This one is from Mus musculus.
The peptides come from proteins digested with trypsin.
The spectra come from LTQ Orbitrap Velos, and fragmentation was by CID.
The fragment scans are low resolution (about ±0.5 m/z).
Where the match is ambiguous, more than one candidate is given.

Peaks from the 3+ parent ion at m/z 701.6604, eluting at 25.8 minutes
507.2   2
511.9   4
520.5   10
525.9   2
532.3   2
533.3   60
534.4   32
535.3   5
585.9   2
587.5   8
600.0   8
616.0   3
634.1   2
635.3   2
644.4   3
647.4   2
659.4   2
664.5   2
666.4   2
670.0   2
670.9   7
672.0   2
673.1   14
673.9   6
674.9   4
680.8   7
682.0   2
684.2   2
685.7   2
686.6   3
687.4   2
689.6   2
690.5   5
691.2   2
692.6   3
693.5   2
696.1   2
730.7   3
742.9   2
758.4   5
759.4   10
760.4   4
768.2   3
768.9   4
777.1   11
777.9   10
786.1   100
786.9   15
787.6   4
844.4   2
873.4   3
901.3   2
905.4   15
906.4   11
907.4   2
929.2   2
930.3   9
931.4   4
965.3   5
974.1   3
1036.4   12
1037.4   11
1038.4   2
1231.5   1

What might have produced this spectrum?
[TMT6plex]-STDPENGHMFNC[Nethylmaleimide]IQR, firm

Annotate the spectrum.
b3 = 533.3, b9++ = 600.0, y9++ = 616.0, y4 = 644.4, y10++ or b10++ = 673.1, y5 = 758.4, b5 = 759.4, b5 isotope = 760.4, y12-H2O++ = 777.1, y12++ = 786.1, b6 = 873.4, y6 = 905.4, y6 isotope = 906.4, b7 = 930.3, b7 isotope = 931.4, y7 = 1036.4

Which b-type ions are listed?
b3, b5, b6, b7 and b9.

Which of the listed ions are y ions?
y4, y5, y6, y7, y9 and y12.